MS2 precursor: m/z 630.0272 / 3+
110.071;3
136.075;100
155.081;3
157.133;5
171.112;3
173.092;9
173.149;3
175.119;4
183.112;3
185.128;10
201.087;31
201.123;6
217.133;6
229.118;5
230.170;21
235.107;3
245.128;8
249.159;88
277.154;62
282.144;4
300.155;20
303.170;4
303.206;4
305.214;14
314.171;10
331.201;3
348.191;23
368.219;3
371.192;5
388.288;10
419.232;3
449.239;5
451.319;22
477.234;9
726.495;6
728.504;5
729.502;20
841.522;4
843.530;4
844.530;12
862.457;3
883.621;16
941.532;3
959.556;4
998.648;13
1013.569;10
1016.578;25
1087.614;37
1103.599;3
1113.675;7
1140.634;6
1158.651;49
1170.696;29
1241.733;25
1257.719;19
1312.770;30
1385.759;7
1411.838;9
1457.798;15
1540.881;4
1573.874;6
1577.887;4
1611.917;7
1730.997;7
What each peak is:
451.319: y1+ +K[TMTpro]
883.621: y2+ +K[TMTpro]
998.648: y3+ +D
1113.675: y4+ +D
1170.696: y5+ +G
1241.733: y6+ +A
1312.770: y7+ +A
1411.838: y8+ +V
1540.881: y9+ +E
1611.917: y10+ +A
277.154: b2+ +YL
348.191: b3+ +A
477.234: b4+ +E
249.159: a2+
449.239: a4+
157.133: int(LA-CO)
171.112: int(VA)
173.092: int(AE-CO)
185.128: int(LA)
201.087: int(AE)
201.123: int(EV-CO)
229.118: int(EV)
282.144: int(AEV-H2O)
300.155: int(AEV)
314.171: int(LAE)
371.192: int(AEVA)
136.075: Imm-Y
305.214: tag ion
Peptide call: YLAEVAAGDDK[TMTpro]K[TMTpro]
Confidence: secure
Mods: a TMTpro tag on K11 and a TMTpro tag on K12
Monoisotopic mass: 1887.0599 Da
Error: -0.1 ppm
Cleavages seen: 10 of 11
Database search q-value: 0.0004
Neutral mass: 1887.060 Da
Stretches of unproven order: Y1-L2

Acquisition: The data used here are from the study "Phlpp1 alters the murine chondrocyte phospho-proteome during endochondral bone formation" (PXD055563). The sample analysed here came from Mus musculus. Experimental condition: material: chondrocytes; extract: total protein (unenriched); fraction: 10. The enzyme used for digestion was trypsin. The instrument was Orbitrap Fusion Lumos.